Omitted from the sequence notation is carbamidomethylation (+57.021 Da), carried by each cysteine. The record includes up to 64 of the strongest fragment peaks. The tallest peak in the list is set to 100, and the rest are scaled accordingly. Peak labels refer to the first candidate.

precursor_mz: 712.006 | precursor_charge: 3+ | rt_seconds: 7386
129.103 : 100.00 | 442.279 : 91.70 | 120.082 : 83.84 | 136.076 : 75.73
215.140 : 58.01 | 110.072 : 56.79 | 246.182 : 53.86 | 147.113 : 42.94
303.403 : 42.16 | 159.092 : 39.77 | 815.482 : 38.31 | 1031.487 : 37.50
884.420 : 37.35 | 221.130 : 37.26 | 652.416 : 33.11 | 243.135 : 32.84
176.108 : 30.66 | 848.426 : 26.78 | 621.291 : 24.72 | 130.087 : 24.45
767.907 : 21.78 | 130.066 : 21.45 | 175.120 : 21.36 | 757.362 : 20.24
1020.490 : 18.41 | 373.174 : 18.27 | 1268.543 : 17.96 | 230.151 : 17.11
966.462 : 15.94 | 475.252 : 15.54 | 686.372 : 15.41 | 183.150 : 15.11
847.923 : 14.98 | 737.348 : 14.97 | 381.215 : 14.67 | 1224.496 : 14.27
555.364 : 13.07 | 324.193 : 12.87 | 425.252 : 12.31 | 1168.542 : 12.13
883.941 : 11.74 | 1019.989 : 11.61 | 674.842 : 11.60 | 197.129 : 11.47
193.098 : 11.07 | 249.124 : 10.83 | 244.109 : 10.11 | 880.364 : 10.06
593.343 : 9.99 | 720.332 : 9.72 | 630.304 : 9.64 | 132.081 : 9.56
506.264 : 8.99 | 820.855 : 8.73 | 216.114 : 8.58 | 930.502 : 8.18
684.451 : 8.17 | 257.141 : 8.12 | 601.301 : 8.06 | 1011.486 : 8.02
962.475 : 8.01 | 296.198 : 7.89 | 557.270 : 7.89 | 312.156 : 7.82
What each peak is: 147.113 = y1, 246.182 = y2, 475.252 = y4, 737.348 = y6, 884.420 = y7, 1031.487 = y8, 1168.542 = y9, 757.362 = y12++, 249.124 = b2, 506.264 = b4, 621.291 = b5, 966.462 = b8, 129.103 = y1-H2O, 130.087 = y1-NH3, 221.130 = a2, 373.174 = internal-KED, 630.304 = internal-PTFHF, 110.072 = imm. H, 120.082 = imm. F
First choice: FTKEDPTFHFFFDNDVK, 99%
Formula: C102H136N22O29 | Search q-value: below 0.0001 | From protein: Elongation factor G, mitochondrial (mEFG1, Q9VM33) | Location: 467-483 | Observed mass: 2132.996 Da

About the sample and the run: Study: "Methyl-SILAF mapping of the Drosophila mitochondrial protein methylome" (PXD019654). The biological source of the sample is Drosophila melanogaster. The digesting enzyme was trypsin. The fragmentation method was HCD.